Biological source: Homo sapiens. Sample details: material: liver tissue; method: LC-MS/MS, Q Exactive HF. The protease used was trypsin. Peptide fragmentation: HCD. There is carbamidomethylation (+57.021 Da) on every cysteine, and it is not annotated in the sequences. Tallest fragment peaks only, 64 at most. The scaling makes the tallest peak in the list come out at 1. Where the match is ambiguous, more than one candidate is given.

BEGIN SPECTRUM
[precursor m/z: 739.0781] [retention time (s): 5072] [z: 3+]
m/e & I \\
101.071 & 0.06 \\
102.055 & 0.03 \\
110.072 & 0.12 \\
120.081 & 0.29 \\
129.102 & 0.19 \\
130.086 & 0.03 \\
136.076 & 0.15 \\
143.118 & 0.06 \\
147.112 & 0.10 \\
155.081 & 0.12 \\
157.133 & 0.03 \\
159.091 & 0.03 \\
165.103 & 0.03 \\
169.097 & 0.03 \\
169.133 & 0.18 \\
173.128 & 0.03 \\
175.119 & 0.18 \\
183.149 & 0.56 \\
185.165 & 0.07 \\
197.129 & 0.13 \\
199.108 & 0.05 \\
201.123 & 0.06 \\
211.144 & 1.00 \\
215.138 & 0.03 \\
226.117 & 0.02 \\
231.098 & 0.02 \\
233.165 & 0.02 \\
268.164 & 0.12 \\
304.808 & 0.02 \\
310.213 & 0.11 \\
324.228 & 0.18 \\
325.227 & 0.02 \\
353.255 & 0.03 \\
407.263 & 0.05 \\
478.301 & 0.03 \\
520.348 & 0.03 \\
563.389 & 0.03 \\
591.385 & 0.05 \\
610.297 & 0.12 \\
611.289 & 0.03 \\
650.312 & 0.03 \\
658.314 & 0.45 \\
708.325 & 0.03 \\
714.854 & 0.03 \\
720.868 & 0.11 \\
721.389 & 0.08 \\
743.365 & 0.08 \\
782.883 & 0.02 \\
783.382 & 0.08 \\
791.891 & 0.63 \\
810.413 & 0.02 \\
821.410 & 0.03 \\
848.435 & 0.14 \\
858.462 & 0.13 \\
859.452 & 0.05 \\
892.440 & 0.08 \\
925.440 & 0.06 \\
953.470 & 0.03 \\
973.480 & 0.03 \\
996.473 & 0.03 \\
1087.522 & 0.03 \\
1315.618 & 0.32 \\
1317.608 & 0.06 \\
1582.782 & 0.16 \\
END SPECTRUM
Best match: IPVPILPGLPMNN[Deamidated]HGNYIVR (0.85) or other (0.15)
Species: Homo sapiens
Precursor neutral mass: 2214.212 Da
Order taken from the database: I1-P2, P10-M11, G15-V19
Matched peaks:
211.144: b2
791.891: y14^2+
183.149: a2
658.314: y11^2+
1315.618: y11
324.228: internal-PIL
169.133: internal-PV-CO
175.119: y1
1582.782: y14
136.076: immonium Y
848.435: y15^2+
858.462: y7
197.129: internal-PV
610.297: internal-PGLPMN
268.164: internal-LPG
155.081: internal-PG
110.072: immonium H
310.213: b3
783.382: y14-NH3^2+
721.389: y6
743.365: y13^2+
591.385: internal-PILPGL
407.263: b4
478.301: internal-PILPG
520.348: b5
714.854: y12^2+
1087.522: y9
973.480: y8